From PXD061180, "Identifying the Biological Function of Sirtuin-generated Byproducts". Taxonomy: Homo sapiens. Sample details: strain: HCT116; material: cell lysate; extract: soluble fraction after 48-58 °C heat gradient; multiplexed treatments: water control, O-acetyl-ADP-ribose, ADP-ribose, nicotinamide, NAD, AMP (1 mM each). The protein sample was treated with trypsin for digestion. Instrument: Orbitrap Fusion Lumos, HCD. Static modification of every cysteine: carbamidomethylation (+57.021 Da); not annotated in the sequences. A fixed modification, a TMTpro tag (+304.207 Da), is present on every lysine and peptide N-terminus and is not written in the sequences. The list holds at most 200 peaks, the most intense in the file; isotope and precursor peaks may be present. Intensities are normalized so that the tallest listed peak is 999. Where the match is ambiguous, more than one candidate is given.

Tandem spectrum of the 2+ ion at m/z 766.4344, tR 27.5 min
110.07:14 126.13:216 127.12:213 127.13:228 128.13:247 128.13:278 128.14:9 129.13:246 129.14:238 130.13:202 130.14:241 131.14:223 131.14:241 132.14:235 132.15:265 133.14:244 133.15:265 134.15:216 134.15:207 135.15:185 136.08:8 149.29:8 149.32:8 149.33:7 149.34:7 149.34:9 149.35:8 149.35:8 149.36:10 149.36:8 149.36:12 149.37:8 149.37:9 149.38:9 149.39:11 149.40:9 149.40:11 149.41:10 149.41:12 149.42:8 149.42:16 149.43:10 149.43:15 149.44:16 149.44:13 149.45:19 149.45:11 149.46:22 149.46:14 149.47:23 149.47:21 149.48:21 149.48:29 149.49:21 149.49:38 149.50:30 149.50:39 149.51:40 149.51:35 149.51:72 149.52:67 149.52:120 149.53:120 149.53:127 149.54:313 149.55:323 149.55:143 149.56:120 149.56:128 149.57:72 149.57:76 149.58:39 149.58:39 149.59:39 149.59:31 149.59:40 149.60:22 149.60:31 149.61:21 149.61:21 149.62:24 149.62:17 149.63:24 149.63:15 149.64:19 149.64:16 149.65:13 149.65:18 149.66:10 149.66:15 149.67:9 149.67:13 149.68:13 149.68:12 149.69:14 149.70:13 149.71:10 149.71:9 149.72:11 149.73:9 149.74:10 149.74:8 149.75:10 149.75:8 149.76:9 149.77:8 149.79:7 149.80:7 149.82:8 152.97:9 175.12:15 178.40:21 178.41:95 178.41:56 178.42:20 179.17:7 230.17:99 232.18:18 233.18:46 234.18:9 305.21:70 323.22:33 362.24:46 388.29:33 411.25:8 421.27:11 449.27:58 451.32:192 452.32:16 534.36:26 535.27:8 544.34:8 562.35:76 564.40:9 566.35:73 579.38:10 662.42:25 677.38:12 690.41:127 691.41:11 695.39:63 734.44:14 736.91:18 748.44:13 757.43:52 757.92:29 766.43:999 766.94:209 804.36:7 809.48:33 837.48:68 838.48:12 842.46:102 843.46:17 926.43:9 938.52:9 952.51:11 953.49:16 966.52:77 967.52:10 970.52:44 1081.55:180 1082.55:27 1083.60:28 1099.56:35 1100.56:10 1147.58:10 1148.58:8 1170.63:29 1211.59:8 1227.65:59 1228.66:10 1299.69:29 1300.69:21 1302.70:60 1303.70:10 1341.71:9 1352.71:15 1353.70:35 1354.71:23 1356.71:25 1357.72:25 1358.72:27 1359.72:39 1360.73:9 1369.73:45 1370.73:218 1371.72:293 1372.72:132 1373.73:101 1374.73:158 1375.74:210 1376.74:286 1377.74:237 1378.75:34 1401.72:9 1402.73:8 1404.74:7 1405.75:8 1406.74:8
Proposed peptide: GSLQFEDK
ID confidence: 0.99
Mods: only the fixed ones
Molecular formula: C56[13C]14H112N12[15N]4O21
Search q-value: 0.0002
Taxon: Homo sapiens
Measured neutral mass: 1530.854 Da
Stretches of unproven order: none
Explained peaks:
451.32  y1
566.35  y2
695.39  y3
842.46  y4
970.52  y5
1083.60  y6
1170.63  y7
362.24  b1
449.27  b2
562.35  b3
690.41  b4
837.48  b5
966.52  b6
1081.55  b7
677.38  y3-H2O
952.51  y5-H2O
953.49  y5-NH3
544.34  b3-H2O
421.27  a2
534.36  a3
662.42  a4
809.48  a5
938.52  a6
757.43  precursor-H2O 2+
766.43  precursor 2+
305.21  cleaved tag
126.13  tag reporter
127.12  tag reporter
127.13  tag reporter
128.13  tag reporter
128.13  tag reporter
128.14  tag reporter
129.13  tag reporter
129.14  tag reporter
130.13  tag reporter
130.14  tag reporter
131.14  tag reporter
131.14  tag reporter
132.14  tag reporter
132.15  tag reporter
133.14  tag reporter
133.15  tag reporter
134.15  tag reporter
134.15  tag reporter
135.15  tag reporter
452.32  y1 M+1
691.41  b4 M+1
766.94  precursor 2+ M+1
838.48  b5 M+1
843.46  y4 M+1
967.52  b6 M+1
1082.55  b7 M+1